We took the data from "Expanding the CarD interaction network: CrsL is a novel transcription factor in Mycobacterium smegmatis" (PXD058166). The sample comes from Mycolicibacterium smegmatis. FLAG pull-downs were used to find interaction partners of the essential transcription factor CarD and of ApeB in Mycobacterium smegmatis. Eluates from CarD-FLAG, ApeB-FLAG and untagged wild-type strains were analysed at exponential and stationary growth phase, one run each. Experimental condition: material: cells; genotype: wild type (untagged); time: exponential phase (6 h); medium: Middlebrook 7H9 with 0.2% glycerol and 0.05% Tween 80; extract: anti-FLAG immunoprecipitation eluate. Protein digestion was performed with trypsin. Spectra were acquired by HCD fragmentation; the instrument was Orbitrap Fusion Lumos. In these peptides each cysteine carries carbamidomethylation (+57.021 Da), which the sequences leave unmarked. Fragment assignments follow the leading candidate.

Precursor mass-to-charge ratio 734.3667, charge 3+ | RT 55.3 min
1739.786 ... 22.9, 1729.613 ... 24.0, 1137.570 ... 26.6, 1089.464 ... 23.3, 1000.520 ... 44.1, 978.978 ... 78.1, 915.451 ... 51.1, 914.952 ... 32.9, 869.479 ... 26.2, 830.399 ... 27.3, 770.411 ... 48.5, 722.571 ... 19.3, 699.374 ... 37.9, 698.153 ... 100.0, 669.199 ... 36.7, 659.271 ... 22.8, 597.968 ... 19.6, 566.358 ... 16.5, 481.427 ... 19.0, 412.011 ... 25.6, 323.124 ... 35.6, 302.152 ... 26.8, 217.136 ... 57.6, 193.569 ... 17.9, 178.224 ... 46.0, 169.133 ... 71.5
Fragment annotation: {"217.136": "a2", "302.152": "b3", "699.374": "y7", "770.411": "y8", "869.479": "y9", "914.952": "y18++", "915.451": "y18++ isotope", "978.978": "y20++", "1000.520": "y10", "1137.570": "y11"}
Interpretation: LMGAGITSDAFHMVAPAADGLR
Confidence: highly likely
Molecular formula: C95H153N27O29S2
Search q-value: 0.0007
Source protein: 3-oxoacyl-(Acyl-carrier-protein) synthase 1 KasA (kasA, I7FPP0)
Position in protein: 265-286
Taxon: Mycolicibacterium smegmatis
Order not shown by the fragments: L1-M2, G5-F11, P16-R22